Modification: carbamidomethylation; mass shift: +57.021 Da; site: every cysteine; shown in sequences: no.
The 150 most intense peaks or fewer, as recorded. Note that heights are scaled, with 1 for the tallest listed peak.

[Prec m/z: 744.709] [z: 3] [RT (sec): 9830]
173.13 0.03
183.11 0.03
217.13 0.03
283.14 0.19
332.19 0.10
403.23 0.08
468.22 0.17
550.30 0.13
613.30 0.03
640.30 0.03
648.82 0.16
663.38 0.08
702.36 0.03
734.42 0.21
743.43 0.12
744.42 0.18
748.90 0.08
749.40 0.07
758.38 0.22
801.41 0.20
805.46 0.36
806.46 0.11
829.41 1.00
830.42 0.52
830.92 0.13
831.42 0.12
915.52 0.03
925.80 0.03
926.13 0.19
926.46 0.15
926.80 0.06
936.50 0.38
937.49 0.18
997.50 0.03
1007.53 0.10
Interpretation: QRETATAAPANNAMAALFANAK [99%]
Modifications: none
Elemental formula: C94H154N30O31S
Calculated monoisotopic mass: 2231.1117 Da
Intensity explained: 80%
Protein: Transcriptional accessory protein (yhgF, Q88R88)
Protein positions: 835-856
Stretches of unproven order: Q1-A7, P9-A10, N20-K22
Fragment annotation: 283.14 [internal-PAN] | 332.19 [y3] | 403.23 [y4] | 468.22 [internal-PANNA] | 550.30 [y5] | 613.30 [b12++] | 640.30 [b13-NH3++] | 648.82 [b13++] | 663.38 [y6] | 702.36 [y14++] | 734.42 [y7] | 758.38 [b7] | 801.41 [a8] | 805.46 [y8] | 806.46 [y8 isotope] | 829.41 [b8] | 830.42 [b8 isotope] | 831.42 [b8 2nd isotope] | 936.50 [y9] | 937.49 [y9 isotope] | 997.50 [b10] | 1007.53 [y10]

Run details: Origin (species): Pseudomonas putida KT2440. Conditions of this sample: strain: PaW85 (KT2440 isogenic); material: whole cells; genotype: wild type; medium: M9 glucose + casamino acids; time: mid-log phase. The digestion used trypsin. The measurements were made on LTQ Orbitrap XL.